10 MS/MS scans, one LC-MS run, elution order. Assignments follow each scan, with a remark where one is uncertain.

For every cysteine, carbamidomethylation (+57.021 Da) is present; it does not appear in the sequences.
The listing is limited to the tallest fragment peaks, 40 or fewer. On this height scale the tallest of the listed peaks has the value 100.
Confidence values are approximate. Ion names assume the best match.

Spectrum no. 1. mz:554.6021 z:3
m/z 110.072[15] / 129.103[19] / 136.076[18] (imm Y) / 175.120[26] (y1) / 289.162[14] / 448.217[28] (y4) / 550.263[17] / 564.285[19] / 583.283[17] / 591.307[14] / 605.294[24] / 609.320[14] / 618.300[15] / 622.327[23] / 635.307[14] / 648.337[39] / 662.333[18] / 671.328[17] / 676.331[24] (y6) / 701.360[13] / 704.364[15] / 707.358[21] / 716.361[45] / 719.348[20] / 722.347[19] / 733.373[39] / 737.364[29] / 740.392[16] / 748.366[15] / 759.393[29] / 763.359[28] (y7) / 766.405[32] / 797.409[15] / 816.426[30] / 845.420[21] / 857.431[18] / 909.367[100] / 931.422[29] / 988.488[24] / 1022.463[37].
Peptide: TVYMEKFSDIASDR - 70%

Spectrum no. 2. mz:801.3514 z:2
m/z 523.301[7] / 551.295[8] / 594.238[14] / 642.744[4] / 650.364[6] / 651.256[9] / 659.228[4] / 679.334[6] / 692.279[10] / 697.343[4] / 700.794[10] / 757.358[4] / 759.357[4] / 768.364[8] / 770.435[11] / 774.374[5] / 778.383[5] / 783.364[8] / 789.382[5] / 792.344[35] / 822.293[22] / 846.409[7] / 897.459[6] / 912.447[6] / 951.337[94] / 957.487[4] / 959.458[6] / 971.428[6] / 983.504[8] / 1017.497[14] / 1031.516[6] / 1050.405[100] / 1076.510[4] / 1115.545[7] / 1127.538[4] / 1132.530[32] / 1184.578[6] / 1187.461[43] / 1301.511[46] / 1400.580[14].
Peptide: unknown

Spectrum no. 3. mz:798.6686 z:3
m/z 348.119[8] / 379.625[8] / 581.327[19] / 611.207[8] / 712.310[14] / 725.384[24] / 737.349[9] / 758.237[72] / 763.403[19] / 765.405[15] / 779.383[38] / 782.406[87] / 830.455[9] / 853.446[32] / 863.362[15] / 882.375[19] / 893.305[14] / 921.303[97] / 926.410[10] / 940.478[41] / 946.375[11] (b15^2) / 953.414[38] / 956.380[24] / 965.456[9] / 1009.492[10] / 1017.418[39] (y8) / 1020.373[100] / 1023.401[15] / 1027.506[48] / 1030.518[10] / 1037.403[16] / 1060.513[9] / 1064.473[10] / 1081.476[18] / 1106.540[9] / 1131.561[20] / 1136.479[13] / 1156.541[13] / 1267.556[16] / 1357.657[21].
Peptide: TCLQTCCPREAEPCQACPR - 45%

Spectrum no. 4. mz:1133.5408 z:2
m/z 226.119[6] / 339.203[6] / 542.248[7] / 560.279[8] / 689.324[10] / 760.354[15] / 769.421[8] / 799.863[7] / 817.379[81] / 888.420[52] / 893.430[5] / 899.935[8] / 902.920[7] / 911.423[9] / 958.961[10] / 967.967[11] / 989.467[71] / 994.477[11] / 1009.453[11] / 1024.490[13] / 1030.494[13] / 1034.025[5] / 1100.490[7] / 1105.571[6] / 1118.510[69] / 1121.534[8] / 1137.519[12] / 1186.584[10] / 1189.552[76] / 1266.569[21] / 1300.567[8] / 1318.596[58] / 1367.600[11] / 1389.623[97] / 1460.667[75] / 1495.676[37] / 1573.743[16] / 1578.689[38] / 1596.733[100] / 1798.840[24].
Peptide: unidentified
Some peaks fit a peptide that may have been co-isolated: DATGEVGELHGAETQTPQLAAEAETAGAEQEAGR, charge 3, m/z 1132.20; its peaks: y5 at 560.279, y6 at 689.324, y7 at 760.354, y8 at 817.379, y9 at 888.420, y10 at 989.467, b10 at 1009.453, y11 at 1118.510, b12 at 1137.519, y12 at 1189.552, b14 at 1367.600, y14 at 1389.623, y15 at 1460.667, y16 at 1573.743

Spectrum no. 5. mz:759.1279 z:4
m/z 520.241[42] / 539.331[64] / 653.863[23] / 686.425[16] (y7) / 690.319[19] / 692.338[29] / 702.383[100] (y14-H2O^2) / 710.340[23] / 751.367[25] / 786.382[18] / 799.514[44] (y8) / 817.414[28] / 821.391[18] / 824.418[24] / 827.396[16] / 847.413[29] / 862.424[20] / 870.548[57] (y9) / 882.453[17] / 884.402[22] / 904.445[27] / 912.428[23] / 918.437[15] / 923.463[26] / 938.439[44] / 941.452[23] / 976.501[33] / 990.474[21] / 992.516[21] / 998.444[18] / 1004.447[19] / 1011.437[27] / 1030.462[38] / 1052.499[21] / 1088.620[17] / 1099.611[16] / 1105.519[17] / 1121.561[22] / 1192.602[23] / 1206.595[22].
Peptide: LTSDM(ox)SSNFCSRPIDIDAHALIVAGAQK - 60%

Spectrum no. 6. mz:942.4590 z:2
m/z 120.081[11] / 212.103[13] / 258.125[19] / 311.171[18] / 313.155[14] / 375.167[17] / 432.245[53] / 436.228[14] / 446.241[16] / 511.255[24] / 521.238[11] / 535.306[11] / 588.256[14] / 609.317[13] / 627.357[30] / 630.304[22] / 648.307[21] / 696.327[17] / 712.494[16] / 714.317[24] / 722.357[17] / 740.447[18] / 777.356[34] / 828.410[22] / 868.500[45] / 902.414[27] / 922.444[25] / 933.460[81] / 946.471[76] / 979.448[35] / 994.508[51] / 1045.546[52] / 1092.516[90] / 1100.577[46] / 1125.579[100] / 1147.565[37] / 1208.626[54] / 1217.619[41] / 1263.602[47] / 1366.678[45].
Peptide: unidentified

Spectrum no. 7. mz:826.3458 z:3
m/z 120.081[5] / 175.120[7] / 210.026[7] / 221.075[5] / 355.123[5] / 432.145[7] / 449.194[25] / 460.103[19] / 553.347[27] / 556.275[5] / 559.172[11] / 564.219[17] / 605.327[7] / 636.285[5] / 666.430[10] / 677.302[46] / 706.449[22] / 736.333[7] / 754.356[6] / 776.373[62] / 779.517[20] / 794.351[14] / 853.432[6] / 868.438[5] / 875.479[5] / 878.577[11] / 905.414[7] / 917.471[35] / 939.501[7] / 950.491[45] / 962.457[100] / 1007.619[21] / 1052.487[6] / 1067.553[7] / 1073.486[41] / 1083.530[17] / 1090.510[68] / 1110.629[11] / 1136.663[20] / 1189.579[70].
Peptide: no confident match
Some peaks fit a peptide that may have been co-isolated: VLDGQEEVILPPALR, charge 2, m/z 824.97; its peaks: y1 at 175.120, y5 at 553.347, y6 at 666.430, y7 at 779.517, y8 at 878.577, y9 at 1007.619, y10 at 1136.663

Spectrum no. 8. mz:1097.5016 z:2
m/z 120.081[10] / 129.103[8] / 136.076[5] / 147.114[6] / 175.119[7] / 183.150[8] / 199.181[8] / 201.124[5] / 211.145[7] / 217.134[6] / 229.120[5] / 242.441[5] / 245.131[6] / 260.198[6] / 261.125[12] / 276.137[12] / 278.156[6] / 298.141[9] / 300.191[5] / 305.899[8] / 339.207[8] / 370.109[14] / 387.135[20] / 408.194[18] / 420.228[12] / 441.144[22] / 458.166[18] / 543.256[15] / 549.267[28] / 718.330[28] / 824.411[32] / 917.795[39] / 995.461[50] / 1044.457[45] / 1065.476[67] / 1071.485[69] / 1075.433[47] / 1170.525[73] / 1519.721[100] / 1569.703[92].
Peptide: no confident match

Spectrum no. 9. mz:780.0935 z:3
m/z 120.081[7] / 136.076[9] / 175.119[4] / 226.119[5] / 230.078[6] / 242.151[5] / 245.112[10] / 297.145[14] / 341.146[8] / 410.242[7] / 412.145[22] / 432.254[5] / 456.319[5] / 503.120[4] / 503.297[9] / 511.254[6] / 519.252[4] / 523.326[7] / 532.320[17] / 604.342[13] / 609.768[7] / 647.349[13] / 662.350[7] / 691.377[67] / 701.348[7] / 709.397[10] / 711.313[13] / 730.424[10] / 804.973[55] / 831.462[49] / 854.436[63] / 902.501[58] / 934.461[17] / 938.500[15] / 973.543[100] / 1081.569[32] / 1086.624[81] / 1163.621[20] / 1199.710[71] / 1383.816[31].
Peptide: not identified

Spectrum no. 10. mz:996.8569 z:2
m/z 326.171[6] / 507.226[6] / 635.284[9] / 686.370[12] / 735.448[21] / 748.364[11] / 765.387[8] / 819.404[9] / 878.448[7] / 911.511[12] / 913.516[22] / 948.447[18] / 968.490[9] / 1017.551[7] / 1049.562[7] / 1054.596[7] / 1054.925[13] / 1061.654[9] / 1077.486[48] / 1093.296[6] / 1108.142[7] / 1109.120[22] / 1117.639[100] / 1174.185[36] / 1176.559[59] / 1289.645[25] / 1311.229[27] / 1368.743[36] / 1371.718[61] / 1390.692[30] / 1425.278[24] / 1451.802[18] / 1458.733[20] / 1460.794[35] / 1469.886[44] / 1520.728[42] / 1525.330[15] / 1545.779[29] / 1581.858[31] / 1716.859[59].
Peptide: no reliable match

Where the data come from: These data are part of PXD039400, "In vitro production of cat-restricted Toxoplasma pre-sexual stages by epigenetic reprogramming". The study covers Homo sapiens and Toxoplasma gondii RH. Sample conditions: strain: RH AP2XII-1 mAID / AP2XI-2 mAID; material: infected human foreskin fibroblast cells; genotype: AP2XII-1 and AP2XI-2 conditional double knockdown (auxin-inducible degron); treatment: indole-3-acetic acid (AP2 depletion); time: 48 h; medium: DMEM with 10% fetal bovine serum. The protein sample was treated with trypsin for digestion. Acquisition instrument: Q Exactive HF.